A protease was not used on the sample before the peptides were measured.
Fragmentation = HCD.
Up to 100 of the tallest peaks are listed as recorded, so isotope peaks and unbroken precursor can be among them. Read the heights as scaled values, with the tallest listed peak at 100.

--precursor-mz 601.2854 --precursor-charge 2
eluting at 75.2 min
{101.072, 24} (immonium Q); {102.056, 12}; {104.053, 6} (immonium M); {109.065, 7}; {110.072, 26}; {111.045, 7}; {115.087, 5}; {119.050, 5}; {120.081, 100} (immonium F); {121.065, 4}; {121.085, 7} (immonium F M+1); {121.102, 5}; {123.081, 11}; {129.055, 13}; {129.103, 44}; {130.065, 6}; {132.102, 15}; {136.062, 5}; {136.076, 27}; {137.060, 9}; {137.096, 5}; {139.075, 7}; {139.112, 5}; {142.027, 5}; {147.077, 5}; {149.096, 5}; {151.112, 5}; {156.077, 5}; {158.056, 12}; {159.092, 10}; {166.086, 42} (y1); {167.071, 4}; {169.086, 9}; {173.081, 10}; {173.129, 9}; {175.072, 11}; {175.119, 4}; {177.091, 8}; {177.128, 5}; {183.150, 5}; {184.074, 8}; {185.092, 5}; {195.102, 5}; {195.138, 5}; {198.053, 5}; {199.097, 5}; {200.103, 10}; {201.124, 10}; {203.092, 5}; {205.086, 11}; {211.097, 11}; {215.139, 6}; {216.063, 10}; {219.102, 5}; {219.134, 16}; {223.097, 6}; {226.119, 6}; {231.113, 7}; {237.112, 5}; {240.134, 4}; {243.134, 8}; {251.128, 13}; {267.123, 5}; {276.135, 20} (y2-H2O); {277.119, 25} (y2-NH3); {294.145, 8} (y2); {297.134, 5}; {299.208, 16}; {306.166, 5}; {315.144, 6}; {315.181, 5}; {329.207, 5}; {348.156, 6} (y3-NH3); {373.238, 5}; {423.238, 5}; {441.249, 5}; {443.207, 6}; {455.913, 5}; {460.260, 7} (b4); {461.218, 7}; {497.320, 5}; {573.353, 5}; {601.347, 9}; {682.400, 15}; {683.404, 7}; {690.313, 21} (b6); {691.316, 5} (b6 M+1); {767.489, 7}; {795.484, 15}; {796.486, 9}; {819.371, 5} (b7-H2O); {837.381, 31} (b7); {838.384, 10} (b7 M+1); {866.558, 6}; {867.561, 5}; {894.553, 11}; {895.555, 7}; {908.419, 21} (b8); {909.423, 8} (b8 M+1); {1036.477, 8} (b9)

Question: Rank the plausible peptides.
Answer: KTVMDDFAQF
Certainty: 99%

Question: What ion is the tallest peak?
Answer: The ion observed at m/z 120.081 is immonium F. It represents the immonium ion of phenylalanine.

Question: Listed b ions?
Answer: b4, b6, b7, b8 and b9.